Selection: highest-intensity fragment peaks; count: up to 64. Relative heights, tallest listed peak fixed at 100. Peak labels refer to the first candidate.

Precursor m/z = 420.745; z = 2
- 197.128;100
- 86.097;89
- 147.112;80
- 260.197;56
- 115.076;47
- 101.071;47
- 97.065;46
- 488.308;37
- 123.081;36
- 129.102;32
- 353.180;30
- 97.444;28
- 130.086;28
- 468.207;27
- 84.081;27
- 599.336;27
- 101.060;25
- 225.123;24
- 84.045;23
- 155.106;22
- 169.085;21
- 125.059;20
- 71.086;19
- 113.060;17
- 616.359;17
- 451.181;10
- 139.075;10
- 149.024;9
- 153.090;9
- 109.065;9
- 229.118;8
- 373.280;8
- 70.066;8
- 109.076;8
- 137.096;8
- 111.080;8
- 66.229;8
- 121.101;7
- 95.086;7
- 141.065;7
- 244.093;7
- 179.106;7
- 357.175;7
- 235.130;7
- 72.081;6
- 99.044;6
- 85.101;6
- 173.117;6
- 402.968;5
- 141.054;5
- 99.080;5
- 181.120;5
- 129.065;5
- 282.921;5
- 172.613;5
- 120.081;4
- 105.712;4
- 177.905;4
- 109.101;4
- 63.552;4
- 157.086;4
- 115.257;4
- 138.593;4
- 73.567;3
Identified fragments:
  84.045 a1
  84.081 Imm-K-17
  86.097 Imm-L/I
  101.071 Imm-Q
  129.102 y1-18
  130.086 y1-17
  147.112 y1
  197.128 a2
  225.123 b2
  229.118 internal DI
  244.093 internal QD
  260.197 y2
  353.180 b3
  357.175 internal LQD
  373.280 y3
  451.181 b4-17
  468.207 b4
  488.308 y4
  599.336 y5-17
  616.359 y5
Peptide matches: {"[Gln->pyro-Glu]-QLQDILK": "99%"}
Modified residues: cyclisation to pyroglutamate on the N-terminus
Calculated mass: 839.4753 Da
Share of listed intensity explained: 58%
Bond coverage: 5 of 6
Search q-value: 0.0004
Neutral mass: 839.475 Da
Order not shown by the fragments: Q1-L2

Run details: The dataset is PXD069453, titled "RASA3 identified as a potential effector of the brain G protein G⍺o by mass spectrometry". Biological source: Mus musculus. Sample conditions: material: whole brain lysate immunoprecipitate; treatment: control IgG IP; extract: gel plug in-gel tryptic digest. The sample was digested using trypsin. Instrument = Q Exactive Plus; fragmentation = HCD.